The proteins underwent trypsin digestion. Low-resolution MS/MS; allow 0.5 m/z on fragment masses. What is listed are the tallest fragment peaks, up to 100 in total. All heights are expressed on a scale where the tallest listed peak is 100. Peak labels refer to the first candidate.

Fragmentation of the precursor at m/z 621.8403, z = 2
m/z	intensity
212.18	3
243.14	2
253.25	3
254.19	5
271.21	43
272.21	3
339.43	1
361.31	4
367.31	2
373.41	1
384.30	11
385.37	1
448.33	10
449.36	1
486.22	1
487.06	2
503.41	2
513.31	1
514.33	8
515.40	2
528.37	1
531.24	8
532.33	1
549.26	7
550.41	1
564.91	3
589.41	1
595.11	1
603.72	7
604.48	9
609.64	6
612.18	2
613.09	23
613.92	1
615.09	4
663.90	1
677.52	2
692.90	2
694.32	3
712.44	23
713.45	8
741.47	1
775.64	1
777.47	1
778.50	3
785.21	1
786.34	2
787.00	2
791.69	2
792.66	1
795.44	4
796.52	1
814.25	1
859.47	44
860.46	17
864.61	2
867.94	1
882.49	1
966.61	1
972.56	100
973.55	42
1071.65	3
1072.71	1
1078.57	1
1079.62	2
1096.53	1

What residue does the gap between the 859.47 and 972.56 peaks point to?
Observed difference: 113.09. Matching residue: leucine or isoleucine (L/I). Residue mass: 113.08.

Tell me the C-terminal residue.
Lysine, symbol K.

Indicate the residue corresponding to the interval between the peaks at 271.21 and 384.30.
Delta = 113.09; match: leucine or isoleucine (L/I) (residue mass 113.08).

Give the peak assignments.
{"253.25": "b3-H2O", "254.19": "b3-NH3", "271.21": "b3", "361.31": "y3", "384.30": "b4", "385.37": "b4 isotope", "448.33": "y4", "449.36": "y4 isotope", "487.06": "y8++", "503.41": "a5", "514.33": "b5-NH3", "515.40": "b5-NH3 isotope", "531.24": "b5", "549.26": "y5", "550.41": "y5 isotope", "564.91": "y10++", "613.09": "p-H2O++", "712.44": "y6", "713.45": "y6 isotope", "778.50": "b7-NH3", "795.44": "b7", "796.52": "b7 isotope", "859.47": "y7", "860.46": "y7 isotope", "972.56": "y8", "973.55": "y8 isotope", "1071.65": "y9", "1072.71": "y9 isotope", "1079.62": "b10-NH3"}

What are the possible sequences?
NGVLFYTSTIK (high)